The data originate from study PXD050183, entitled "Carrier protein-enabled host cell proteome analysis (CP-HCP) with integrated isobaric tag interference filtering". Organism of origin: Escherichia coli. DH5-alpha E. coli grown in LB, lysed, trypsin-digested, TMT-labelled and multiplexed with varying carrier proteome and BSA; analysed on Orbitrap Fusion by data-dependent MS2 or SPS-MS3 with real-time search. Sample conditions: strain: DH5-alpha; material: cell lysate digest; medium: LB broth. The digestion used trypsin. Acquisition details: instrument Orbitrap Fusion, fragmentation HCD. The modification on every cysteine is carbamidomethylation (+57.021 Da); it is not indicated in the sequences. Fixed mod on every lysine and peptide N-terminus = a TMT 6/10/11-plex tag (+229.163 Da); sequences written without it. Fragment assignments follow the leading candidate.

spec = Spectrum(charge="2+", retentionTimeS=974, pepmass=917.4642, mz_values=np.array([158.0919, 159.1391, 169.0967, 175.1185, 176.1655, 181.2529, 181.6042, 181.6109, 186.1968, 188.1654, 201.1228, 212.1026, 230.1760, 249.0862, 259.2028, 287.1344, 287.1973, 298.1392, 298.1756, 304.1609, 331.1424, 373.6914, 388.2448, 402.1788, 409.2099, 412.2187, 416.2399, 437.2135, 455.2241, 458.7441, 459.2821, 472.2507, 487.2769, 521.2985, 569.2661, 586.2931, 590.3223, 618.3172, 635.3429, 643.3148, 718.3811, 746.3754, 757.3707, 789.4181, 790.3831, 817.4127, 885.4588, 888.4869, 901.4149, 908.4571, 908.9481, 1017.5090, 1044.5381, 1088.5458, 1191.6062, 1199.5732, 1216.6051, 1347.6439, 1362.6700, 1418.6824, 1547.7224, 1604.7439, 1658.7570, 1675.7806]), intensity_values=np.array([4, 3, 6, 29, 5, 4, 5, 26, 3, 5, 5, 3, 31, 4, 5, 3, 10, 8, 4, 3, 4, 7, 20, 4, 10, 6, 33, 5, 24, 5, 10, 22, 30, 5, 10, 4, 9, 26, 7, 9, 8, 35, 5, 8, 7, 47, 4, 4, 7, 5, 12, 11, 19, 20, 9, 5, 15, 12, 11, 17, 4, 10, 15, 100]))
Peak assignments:
y1 +R	175.1185
y2 +E	304.1609
y4 +PA	472.2507
y5 +N	586.2931
y6 +G	643.3148
y7 +F	790.3831
y9 +VQ	1017.5090
y10 +A	1088.5458
y11 +Q	1216.6051
y12 +M	1347.6439
y13 +A	1418.6824
y14 +E	1547.7224
b4	618.3172
b5 +Q	746.3754
b6 +A	817.4127
b8 +VQ	1044.5381
b9 +F	1191.6062
b11 +GN	1362.6700
y1-NH3	158.0919
y2-NH3	287.1344
y4-NH3	455.2241
y5-NH3	569.2661
y8-NH3	901.4149
y11-NH3	1199.5732
prec-H2O(2+)	908.4571
prec-NH3(2+)	908.9481
internal-PA	169.0967
internal-NP	212.1026
internal-PAE	298.1392
internal-AMQ	331.1424
internal-AMQA	402.1788
ID: GEAMQAVQFGNPAER, very strong
Formula: C75[13C]4H125N22[15N]O25S; Theoretical neutral mass: 1832.9042 Da; Intensity explained: 49%; Bond coverage: 12 of 14; Protein match: Lactaldehyde dehydrogenase (aldA, P25553); Organism: Escherichia coli; Precursor neutral mass: 1832.914 Da; Peptide ends: one end was not made by the enzyme; Order not shown by the fragments: V7-Q8, P12-A13